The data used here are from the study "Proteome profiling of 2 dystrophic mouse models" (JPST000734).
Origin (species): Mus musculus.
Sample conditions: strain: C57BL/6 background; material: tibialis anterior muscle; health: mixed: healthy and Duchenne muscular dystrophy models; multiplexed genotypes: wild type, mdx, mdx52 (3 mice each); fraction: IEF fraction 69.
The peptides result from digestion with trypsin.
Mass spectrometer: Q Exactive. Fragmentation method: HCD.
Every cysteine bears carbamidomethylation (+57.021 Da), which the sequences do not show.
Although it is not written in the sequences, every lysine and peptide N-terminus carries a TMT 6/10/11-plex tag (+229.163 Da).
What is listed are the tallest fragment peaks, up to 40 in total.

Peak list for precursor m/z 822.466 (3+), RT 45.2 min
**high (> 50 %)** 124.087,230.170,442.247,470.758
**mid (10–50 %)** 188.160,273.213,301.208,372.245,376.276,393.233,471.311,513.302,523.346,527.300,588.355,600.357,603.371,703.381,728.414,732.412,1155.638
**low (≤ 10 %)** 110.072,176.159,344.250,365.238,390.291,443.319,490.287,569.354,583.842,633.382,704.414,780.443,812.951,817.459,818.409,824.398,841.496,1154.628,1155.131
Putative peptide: AAVEQLTEEQKNE(me)FK
Confidence: 0.85
Runners-up: other (0.15)
Chemical formula: C101[13C]12H184N23[15N]3O34 | Calculated mass: 2464.3782 Da | Intensity explained: 37% | Bond coverage: 11 of 14 | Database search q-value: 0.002 | Protein: Troponin C, slow skeletal and cardiac muscles (Tnnc1, P19123) | Measured neutral mass: 2464.376 Da | Stretches of unproven order: T7-E9, N12-E13
Fragment assignments: 230.170 = tag ion, 273.213 = a(1), 301.208 = b(1), 344.250 = a(2), 372.245 = b(2), 376.276 = y(1), 443.319 = a(3), 471.311 = b(3), 523.346 = y(2), 569.354 = y(5)^2, 600.357 = b(4), 633.382 = y(6)^2, 728.414 = b(5), 780.443 = y(4), 812.951 = y(9)^2, 841.496 = b(6)